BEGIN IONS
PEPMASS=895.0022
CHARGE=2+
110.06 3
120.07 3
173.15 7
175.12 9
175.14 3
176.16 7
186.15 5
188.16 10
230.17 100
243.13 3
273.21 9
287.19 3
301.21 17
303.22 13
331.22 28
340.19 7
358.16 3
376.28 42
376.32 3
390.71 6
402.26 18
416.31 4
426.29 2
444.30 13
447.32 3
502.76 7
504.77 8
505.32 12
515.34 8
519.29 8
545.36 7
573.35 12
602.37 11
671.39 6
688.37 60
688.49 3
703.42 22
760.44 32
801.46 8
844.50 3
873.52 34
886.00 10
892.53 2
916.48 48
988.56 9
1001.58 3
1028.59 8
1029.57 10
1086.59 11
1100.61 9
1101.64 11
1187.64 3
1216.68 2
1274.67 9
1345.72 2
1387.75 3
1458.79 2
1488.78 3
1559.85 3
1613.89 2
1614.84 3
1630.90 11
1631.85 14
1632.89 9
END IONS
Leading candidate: (tmt)-TLEDIDLGPTEK(tmt)
Confidence in the match: high, 98%
Modifications: a TMT 6/10/11-plex tag on the N-terminus and a TMT 6/10/11-plex tag on K12
Formula: C73[13C]8H135N15[15N]2O27
Calculated monoisotopic mass: 1787.9922 Da
Bond coverage: 10 of 11
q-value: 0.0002
From protein: Citramalyl-CoA lyase, mitochondrial (CLYBL, Q8N0X4)
Position in protein: 93-104
Neutral mass: 1787.990 Da
Residues the ladder does not order: P9-T10
Ion assignments:
230.17 cleaved tag
243.13 internal LE
303.22 a1
331.22 b1
358.16 internal LED
376.28 y1
416.31 a2
426.29 b2-18
444.30 b2
505.32 y2
545.36 a3
573.35 b3
688.37 b4
703.42 y4
760.44 y5
801.46 b5
873.52 y6
886.00 p-18^2+
916.48 b6
988.56 y7
1001.58 a7
1029.57 b7
1086.59 b8
1101.64 y8
1216.68 y9
1345.72 y10
1458.79 y11

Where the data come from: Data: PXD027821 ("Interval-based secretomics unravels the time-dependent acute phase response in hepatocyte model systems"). organism=Homo sapiens. The sample: material: secretome (cell culture supernatant). Digestion protease: trypsin. Acquisition instrument: Q Exactive.